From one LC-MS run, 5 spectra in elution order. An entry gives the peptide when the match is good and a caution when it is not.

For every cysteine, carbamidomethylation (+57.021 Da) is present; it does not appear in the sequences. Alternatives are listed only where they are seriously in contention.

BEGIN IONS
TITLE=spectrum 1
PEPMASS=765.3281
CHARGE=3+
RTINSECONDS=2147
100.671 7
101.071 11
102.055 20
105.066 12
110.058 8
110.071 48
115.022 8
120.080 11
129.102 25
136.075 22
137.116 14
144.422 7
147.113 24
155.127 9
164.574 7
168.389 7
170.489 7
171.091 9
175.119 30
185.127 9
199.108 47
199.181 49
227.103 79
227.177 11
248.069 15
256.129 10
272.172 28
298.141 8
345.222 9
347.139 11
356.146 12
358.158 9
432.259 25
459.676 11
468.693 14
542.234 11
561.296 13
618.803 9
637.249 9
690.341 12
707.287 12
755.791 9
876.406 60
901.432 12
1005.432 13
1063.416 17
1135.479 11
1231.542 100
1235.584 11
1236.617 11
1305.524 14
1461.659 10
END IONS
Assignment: HTYGTM[Oxidation]NNQPEEGEEESGLR
Conf.: fairly high, 90%
Modified residues: oxidation on M6
Elemental formula: C92H140N28O39S
Theoretical neutral mass: 2292.9553 Da
Precursor mass error: +3.1 ppm
Protein's organism: Homo sapiens
Peak identities: 175.119 -> y1; 345.222 -> y3; 432.259 -> y4; 561.296 -> y5; 690.341 -> y6; 876.406 -> y8; 1005.432 -> y9; 1231.542 -> y11; 707.287 -> b6; 1063.416 -> b9; 542.234 -> b5-H2O; 459.676 -> b8-NH3++; 356.146 -> int PEE; 101.071 -> imm(Q); 102.055 -> imm(E); 110.071 -> imm(H); 136.075 -> imm(Y)

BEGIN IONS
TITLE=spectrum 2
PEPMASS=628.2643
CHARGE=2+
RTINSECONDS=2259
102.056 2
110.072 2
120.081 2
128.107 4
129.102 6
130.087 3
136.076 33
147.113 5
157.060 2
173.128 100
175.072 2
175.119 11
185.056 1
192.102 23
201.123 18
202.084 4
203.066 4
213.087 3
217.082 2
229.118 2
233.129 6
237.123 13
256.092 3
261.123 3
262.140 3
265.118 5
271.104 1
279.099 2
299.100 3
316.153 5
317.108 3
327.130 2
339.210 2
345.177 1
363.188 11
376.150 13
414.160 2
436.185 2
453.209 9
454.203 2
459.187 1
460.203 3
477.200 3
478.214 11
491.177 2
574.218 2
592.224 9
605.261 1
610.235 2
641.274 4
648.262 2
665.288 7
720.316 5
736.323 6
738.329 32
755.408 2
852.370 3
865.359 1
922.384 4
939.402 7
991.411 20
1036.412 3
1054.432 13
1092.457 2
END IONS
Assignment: SIDSNPYDTDK at M+1
Conf.: fairly high, 90%
Modified residues: none
Elemental formula: C52H79N13O23
Theoretical neutral mass: 1253.5412 Da
Protein's organism: Homo sapiens
Peak identities: 147.113 -> y1; 262.140 -> y2; 363.188 -> y3; 478.214 -> y4; 641.274 -> y5; 738.329 -> y6; 852.370 -> y7; 939.402 -> y8; 1054.432 -> y9; 201.123 -> b2; 316.153 -> b3; 129.102 -> y1-H2O; 130.087 -> y1-NH3; 345.177 -> y3-H2O; 460.203 -> y4-H2O; 720.316 -> y6-H2O; 922.384 -> y8-NH3; 1036.412 -> y9-H2O; 173.128 -> a2; 175.072 -> int DS-CO; 185.056 -> int DS-H2O; 203.066 -> int DS; 217.082 -> int DT; 229.118 -> int ID; 233.129 -> int PY-CO; 261.123 -> int PY; 279.099 -> int YD; 299.100 -> int DSN-H2O; 317.108 -> int DSN; 376.150 -> int PYD; 414.160 -> int DSNP; 477.200 -> int PYDT; 592.224 -> int PYDTD; 136.076 -> imm(Y)

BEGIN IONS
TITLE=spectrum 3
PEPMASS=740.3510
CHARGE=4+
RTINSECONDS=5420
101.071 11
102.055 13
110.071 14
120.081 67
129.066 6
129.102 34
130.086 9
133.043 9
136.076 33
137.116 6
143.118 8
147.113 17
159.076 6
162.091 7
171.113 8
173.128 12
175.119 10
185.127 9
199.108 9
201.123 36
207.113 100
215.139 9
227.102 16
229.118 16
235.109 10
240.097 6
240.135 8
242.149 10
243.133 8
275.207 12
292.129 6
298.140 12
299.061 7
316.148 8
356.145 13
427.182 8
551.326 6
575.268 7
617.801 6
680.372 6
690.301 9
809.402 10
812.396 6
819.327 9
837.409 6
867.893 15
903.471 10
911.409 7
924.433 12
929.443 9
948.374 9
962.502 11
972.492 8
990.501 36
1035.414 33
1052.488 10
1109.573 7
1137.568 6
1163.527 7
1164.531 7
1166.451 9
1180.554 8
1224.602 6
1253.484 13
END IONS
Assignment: SFGTRPLSSGFSPEEAQQQDEEFEKK
Conf.: high, 98%
Modified residues: none
Elemental formula: C128H192N34O47
Theoretical neutral mass: 2957.3679 Da
Precursor mass error: +2.4 ppm
Protein's organism: Homo sapiens
Peak identities: 147.113 -> y1; 275.207 -> y2; 809.402 -> y6; 924.433 -> y7; 1052.488 -> y8; 1180.554 -> y9; 867.893 -> y14++; 911.409 -> y15++; 235.109 -> b2; 292.129 -> b3; 990.501 -> b10; 1137.568 -> b11; 1224.602 -> b12; 129.102 -> y1-H2O; 130.086 -> y1-NH3; 1163.527 -> y9-NH3; 972.492 -> b10-H2O; 207.113 -> a2; 962.502 -> a10; 1109.573 -> a11; 159.076 -> int GT; 173.128 -> int LS-CO; 199.108 -> int PE-CO; 201.123 -> int LS; 227.102 -> int PE; 356.145 -> int PEE; 427.182 -> int PEEA; 101.071 -> imm(Q); 102.055 -> imm(E); 120.081 -> imm(F); 1164.531 -> y9-NH3 13C

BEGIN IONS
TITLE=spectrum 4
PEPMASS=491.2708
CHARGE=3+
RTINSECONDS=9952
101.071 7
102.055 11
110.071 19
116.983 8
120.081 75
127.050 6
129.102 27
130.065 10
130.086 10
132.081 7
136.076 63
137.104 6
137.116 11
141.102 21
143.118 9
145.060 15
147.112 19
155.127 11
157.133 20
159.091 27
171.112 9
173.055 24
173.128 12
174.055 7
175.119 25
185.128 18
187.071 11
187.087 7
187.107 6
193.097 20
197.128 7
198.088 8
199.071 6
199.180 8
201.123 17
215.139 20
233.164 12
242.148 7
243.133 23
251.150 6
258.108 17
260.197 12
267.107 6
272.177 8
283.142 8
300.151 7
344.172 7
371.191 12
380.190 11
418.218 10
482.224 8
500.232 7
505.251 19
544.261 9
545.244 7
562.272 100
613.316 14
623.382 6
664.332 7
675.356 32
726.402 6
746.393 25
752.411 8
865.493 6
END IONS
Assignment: LELGEALALGSGWR
Conf.: high, 99%
Modified residues: none
Elemental formula: C66H106N18O20
Theoretical neutral mass: 1470.7831 Da
Precursor mass error: +5.1 ppm
Protein's organism: Homo sapiens
Peak identities: 175.119 -> y1; 418.218 -> y3; 505.251 -> y4; 562.272 -> y5; 675.356 -> y6; 746.393 -> y7; 243.133 -> b2; 613.316 -> b6; 726.402 -> b7; 344.172 -> y2-NH3; 544.261 -> y5-H2O; 545.244 -> y5-NH3; 215.139 -> a2; 242.148 -> int ALG; 258.108 -> int GEA; 371.191 -> int LGEA; 102.055 -> imm(E); 159.091 -> imm(W)

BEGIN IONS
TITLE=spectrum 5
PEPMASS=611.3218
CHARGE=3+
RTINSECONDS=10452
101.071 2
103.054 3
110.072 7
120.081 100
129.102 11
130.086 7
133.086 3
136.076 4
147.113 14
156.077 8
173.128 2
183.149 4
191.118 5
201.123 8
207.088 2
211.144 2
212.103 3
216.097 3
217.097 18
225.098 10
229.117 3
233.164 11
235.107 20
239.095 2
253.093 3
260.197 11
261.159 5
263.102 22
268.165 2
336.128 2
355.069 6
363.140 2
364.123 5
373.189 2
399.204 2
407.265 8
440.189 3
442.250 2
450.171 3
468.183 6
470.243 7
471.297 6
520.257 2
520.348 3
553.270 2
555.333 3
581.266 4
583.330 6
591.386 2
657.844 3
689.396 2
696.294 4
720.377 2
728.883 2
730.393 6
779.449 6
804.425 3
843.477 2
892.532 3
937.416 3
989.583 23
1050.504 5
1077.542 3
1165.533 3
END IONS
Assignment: FDLSQN[Deamidated]HPLGMAIFLK
Conf.: low, 55%
Competing matches: FDLSQ[Deamidated]NHPLGMAIFLK (low, 40%)
These differ only in where the modification sits.
Protein's organism: Homo sapiens
Peak identities (first sequence): 147.113 -> y1; 260.197 -> y2; 407.265 -> y3; 520.348 -> y4; 591.386 -> y5; 779.449 -> y7; 892.532 -> y8; 989.583 -> y9; 728.883 -> y13++; 263.102 -> b2; 129.102 -> y1-H2O; 130.086 -> y1-NH3; 720.377 -> y13-NH3++; 235.107 -> a2; 173.128 -> int LS-CO; 183.149 -> int PL-CO; 201.123 -> int LS; 211.144 -> int PL; 216.097 -> int SQ; 225.098 -> int N[Deamidated]H-CO; 229.117 -> int DL; 233.164 -> int IF-CO; 253.093 -> int N[Deamidated]H; 261.159 -> int IF; 268.165 -> int PLG; 373.189 -> int LGMA; 399.204 -> int PLGM; 468.183 -> int SQN[Deamidated]H; 470.243 -> int PLGMA; 583.330 -> int PLGMAI; 101.071 -> imm(Q); 110.072 -> imm(H); 120.081 -> imm(F)

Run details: The sample originates from Homo sapiens. Sample conditions: material: breast tumour tissue (FFPE) spiked with super-SILAC mix. The proteins had been digested by trypsin. Note that fragmentation was by HCD.